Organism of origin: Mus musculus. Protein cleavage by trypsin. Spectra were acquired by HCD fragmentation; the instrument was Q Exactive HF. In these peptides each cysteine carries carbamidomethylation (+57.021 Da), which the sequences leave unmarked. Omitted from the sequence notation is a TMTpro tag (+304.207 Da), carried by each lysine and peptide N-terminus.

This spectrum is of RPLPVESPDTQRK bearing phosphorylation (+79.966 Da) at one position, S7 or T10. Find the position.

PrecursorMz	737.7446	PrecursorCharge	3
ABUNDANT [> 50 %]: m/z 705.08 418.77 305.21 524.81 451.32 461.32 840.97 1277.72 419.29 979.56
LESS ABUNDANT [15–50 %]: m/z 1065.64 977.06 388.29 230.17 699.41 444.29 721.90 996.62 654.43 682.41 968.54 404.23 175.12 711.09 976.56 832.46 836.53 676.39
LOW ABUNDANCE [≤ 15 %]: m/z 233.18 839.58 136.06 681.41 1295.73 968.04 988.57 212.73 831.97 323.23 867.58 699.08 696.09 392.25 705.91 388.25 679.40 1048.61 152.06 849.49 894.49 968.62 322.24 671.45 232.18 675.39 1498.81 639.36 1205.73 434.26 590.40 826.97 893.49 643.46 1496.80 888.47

site: S7 | peptide: RPLPVES[+79.9663]PDTQRK. Placement on S7 fits y(4)^2 at 418.77, y(6)^2 at 524.81 and y(4) at 836.53; placement on T10 does not.

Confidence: 0.99
Labelled peaks: 705.08 -> p-H3PO4^3 | 418.77 -> y(4)^2 | 305.21 -> cleaved tag | 524.81 -> y(6)^2 | 451.32 -> y(1) | 461.32 -> b(1) | 1277.72 -> b(9)-H3PO4 | 1065.64 -> b(7)-H3PO4 | 721.90 -> y(10)-H3PO4^2 | 996.62 -> b(6) | 654.43 -> b(3)-NH3 | 832.46 -> b(12)-H3PO4^2 iso1 | 836.53 -> y(4) | 839.58 -> a(5) | 831.97 -> b(12)-H3PO4^2 | 867.58 -> b(5) | 1048.61 -> y(6) | 968.62 -> a(6) | 671.45 -> b(3) | 639.36 -> b(9)-H3PO4^2 | 590.40 -> y(2)-NH3 | 826.97 -> y(12)-H3PO4^2 | 643.46 -> a(3)